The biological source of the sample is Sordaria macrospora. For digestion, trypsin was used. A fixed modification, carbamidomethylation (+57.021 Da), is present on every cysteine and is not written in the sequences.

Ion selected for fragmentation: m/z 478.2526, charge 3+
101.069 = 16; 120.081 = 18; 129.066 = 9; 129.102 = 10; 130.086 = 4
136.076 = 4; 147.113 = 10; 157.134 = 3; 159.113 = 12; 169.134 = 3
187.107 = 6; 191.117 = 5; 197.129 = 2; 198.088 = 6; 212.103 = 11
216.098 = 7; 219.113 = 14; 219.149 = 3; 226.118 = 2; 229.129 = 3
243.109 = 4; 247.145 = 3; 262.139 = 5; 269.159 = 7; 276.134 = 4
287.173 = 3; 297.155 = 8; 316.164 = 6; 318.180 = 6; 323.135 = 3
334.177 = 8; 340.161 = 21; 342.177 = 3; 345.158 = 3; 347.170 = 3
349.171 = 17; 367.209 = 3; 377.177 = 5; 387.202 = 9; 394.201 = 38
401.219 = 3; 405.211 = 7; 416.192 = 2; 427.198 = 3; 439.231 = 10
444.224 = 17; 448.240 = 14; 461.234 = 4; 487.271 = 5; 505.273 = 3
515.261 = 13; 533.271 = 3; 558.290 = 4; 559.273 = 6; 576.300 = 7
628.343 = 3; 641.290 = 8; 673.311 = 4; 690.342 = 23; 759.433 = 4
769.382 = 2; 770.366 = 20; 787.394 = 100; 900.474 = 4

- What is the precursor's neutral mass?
  Neutral mass = 3 × (m/z − 1.00728) = 1431.736 Da.

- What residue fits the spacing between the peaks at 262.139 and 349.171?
  The interval measures 87.032 and matches serine (S), residue mass 87.032.

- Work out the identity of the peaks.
  147.113: y1 +K
262.139: y2 +D
349.171: y3 +S
448.240: y4 +V
576.300: y5 +Q
690.342: y6 +N
787.394: y7 +P
394.201: y7^2+
900.474: y8 +I
129.066: b2 +GA
216.098: b3 +S
533.271: b6 +VFA
129.102: y1-H2O
130.086: y1-NH3
558.290: y5-H2O
559.273: y5-NH3
673.311: y6-NH3
769.382: y7-H2O
770.366: y7-NH3
198.088: b3-H2O
297.155: b4-H2O
444.224: b5-H2O
515.261: b6-H2O
628.343: b7-H2O
505.273: a6
159.113: int. SV-CO
187.107: int. SV
191.117: int. FA-CO
212.103: int. PN
219.113: int. FA
219.149: int. VF-CO
243.109: int. NQ
247.145: int. VF
316.164: int. SVF-H2O
318.180: int. VFA
334.177: int. SVF
340.161: int. PNQ
342.177: int. NQV
405.211: int. ASVF
439.231: int. PNQV
641.290: int. PNQVSD
120.081: Imm-F

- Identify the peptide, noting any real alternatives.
  GASVFAIPNQVSDK (0.99)

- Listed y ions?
  y1, y2, y3, y4, y5, y6, y7 and y8.

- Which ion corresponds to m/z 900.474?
  Ion: y8. m/z: 900.474. Corresponds to the last 8 residues (IPNQVSDK), charge 1+.